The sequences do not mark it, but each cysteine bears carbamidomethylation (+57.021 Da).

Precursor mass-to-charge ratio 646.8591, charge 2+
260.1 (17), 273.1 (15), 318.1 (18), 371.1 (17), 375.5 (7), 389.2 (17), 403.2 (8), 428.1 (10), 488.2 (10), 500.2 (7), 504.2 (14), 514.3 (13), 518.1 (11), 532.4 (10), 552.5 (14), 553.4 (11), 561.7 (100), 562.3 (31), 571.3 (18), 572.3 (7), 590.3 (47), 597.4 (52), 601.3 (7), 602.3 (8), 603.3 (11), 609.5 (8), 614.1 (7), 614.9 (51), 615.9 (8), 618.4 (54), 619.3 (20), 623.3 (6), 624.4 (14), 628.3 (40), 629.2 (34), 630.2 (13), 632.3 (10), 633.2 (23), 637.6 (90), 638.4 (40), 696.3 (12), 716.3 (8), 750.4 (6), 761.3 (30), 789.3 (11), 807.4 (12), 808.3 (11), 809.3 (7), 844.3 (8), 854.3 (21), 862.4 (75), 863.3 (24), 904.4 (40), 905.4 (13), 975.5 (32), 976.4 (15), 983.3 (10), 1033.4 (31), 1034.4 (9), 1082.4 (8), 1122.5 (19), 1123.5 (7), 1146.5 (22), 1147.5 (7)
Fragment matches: y2 at 260.1 | b3 at 318.1 | y3-H2O at 371.1 | y3 at 389.2 | a4 at 403.2 | y8^2 at 488.2 | y4 at 504.2 | b5-H2O at 514.3 | y9^2 at 561.7 | y10^2 at 597.4 | a6 at 632.3 | y5 at 633.2 | precursor-H2O^2 at 637.6 | y6 at 761.3 | b7 at 789.3 | y7-H2O at 844.3 | y7 at 862.4 | y7 iso1 at 863.3 | b8 at 904.4 | b8 iso1 at 905.4 | y8 at 975.5 | y8 iso1 at 976.4 | b9 at 1033.4 | b9 iso1 at 1034.4 | y9 at 1122.5 | y9 iso1 at 1123.5 | b10 at 1146.5 | b10 iso1 at 1147.5
Possible sequences: {"VAFLTKEDELK": "near certain"}
Chemical formula: C59H97N13O19
Intensity explained: 55%
Cleavages seen: 10 of 10
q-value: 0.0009
Measured neutral mass: 1291.704 Da
Order not fixed by the main ion series: none

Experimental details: Sample details: run type: standard; material: synthetic tryptic peptide pool. The peptide ions were fragmented by CID; the mass spectrometer was Orbitrap Fusion ETD. The fragment scans are low resolution (about ±0.5 m/z). No biological sample was used; the peptides were synthesised.